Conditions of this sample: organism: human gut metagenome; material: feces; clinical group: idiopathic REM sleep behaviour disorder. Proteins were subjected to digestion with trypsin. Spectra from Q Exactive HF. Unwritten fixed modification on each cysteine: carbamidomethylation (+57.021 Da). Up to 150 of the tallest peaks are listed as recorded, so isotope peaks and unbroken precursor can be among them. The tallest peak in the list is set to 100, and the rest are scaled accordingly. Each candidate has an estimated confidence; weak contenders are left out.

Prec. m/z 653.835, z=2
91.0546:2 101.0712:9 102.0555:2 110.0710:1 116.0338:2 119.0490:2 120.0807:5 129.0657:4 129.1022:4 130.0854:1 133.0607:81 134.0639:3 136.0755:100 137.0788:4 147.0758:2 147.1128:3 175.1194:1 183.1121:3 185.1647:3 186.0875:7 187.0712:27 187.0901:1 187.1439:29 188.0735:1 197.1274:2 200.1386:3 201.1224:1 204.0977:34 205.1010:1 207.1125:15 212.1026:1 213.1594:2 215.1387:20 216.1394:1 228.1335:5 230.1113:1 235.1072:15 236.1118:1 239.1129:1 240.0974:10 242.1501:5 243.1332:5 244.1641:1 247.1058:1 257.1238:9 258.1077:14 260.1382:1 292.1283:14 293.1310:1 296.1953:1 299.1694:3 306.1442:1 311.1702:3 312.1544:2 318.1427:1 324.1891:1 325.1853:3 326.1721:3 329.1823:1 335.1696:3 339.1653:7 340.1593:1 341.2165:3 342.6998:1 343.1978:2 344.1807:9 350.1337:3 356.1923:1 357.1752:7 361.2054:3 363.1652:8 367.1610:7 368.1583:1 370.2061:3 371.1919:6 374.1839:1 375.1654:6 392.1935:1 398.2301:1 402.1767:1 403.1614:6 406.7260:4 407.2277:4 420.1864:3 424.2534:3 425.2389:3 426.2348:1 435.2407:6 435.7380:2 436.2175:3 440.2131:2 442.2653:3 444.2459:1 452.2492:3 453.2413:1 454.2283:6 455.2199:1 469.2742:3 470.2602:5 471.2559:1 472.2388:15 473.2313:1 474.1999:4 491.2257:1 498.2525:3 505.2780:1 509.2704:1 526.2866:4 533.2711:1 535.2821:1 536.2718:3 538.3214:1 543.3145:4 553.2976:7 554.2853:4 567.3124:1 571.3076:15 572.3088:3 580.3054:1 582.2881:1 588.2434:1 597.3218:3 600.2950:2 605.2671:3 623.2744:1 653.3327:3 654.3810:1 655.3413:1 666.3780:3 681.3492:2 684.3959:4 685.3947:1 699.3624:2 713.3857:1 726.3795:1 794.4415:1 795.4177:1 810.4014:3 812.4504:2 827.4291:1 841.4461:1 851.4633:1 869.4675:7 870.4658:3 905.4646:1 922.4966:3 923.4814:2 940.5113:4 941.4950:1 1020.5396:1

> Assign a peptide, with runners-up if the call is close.
TLEQVIQGAYAN
Match confidence: confident
Alternative assignments: none

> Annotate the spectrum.
immonium Y 136.0755, y1 133.0607, y2 204.0977, a2 187.1439, y2-NH3 187.0712, b2 215.1387, b5 571.3076, b4 472.2388, int. AY-CO 207.1125, int. AY 235.1072, int. EQ 258.1077, int. GAY 292.1283, int. EQ-H2O 240.0974, immonium Q 101.0712, b3 344.1807, int. QGA 257.1238, int. GAYA 363.1652, b5-H2O 553.2976, int. EQV 357.1752, b8 869.4675, int. EQV-H2O 339.1653, y2-H2O 186.0875, y3 367.1610, b4-H2O 454.2283, int. LEQ 371.1919, int. IQ 242.1501, int. QV 228.1335, int. LEQV 470.2602, int. LE 243.1332, b9 940.5113, b6 684.3959, immonium Y isotope 137.0788, int. GA 129.0657, a5 543.3145, b5-NH3 554.2853, int. IQG 299.1694, b3-H2O 326.1721, int. QVI 341.2165, y4-H2O 420.1864, int. QV-CO 200.1386, int. IQGA 370.2061, b6-H2O 666.3780, b9-H2O 922.4966, b5 isotope 572.3088, y3-NH3 350.1337, b8 isotope 870.4658, y1 isotope 134.0639, int. VI-CO 185.1647, int. QVIQ 469.2742, int. VI 213.1594, b7 812.4504, b9-NH3 923.4814, immonium E 102.0555, b2-H2O 197.1274, y1-NH3 116.0338, b8-H2O 851.4633, b6 isotope 685.3947, int. EQ-CO 230.1113, y2-H2O isotope 187.0901, a4 444.2459, int. AY isotope 236.1118, y6 623.2744, b7-H2O 794.4415, y2-NH3 isotope 188.0735, b2 isotope 216.1394, y2 isotope 205.1010, b7-NH3 795.4177, int. AYA 306.1442, int. GAY isotope 293.1310

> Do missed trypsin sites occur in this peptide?
There are none.

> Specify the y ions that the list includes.
y1, y2, y3 and y6.

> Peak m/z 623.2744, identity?
The peak at m/z 623.2744 is y6: the last 6 residues (QGAYAN), charge 1+.